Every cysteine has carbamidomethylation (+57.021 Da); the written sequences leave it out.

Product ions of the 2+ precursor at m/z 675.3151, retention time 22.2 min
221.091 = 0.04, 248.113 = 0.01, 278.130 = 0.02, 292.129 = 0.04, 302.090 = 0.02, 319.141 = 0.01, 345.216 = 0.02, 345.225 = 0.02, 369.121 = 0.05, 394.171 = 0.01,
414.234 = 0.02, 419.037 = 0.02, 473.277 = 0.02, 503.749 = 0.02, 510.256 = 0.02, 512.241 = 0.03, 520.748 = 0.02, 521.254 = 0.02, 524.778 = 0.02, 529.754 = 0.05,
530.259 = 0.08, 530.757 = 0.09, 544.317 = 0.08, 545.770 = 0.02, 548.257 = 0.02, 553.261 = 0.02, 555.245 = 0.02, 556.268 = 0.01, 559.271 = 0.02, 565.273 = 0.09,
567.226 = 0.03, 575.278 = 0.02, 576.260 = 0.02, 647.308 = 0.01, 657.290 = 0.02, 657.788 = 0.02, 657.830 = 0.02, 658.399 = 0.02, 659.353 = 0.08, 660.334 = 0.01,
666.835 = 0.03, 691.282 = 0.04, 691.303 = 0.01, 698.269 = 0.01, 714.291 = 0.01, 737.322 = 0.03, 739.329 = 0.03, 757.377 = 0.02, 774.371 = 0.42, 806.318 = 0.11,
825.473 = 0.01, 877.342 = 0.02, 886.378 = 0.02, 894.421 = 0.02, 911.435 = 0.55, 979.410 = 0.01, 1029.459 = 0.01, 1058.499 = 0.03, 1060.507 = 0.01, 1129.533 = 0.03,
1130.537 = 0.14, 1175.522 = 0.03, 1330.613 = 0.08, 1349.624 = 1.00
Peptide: GYAFHDDAQVAR (confident, 99%)
Mods: none; Monoisotopic mass: 1348.6160 Da; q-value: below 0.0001; Protein: Endodeoxyribonuclease RusA (rusA, A0A0H3C8F8); Neutral mass: 1348.616 Da; Residues the ladder does not order: G1-Y2, V10-A11
Peak identities:
ion	m/z
y3	345.225
y4	473.277
y5	544.317
y6	659.353
y7	774.371
y8	911.435
y9	1058.499
y9++	529.754
y10	1129.533
y10++	565.273
b2	221.091
b3	292.129
b5	576.260
b6	691.282
b7	806.318
b8	877.342
b11	1175.522
y8-NH3	894.421
y9-H2O++	520.748
y10-H2O++	556.268
a5	548.257
prec	1349.624

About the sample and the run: The sample is from Caulobacter vibrioides NA1000. Sample conditions: strain: NA1000; material: whole cells. Enzyme used for proteolysis: trypsin. Instrument: timsTOF Pro.